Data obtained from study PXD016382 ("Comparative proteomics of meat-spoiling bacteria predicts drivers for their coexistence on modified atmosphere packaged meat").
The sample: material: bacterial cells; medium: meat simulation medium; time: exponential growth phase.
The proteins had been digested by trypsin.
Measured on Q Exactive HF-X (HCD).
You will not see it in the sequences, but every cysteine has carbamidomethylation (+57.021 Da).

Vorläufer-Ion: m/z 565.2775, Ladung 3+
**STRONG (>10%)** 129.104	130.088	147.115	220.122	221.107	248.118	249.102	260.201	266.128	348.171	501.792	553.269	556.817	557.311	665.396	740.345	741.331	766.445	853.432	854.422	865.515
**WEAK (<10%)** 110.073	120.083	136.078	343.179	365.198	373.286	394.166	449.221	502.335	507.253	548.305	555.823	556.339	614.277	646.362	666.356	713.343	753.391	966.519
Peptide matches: {"AQHNYVNNSLGFSDK": "good, 90%"}
Bond coverage: 6 of 14
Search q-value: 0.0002
Protein: Lipoteichoic acid synthase (ltaSB, A0A1D2LX46)
Protein positions: 602-616
Measured neutral mass: 1692.811 Da
Residues the ladder does not order: A1-Y5, G11-D14
Peak labels:
  147.115 y1
  129.104 y1-H2O
  553.269 y5
  348.171 b6-H2O++
  130.088 y1-NH3
  666.356 y6
  614.277 b5
  110.073 Imm-H
  713.343 b6
  753.391 y7
  136.078 Imm-Y
  120.083 Imm-F
Probably mixed in: QHVTYEILK (2+, m/z 565.82): y2 260.201, b2 266.128, b3 365.198, y3 373.286, y5 665.396, y6 766.445, y7 865.515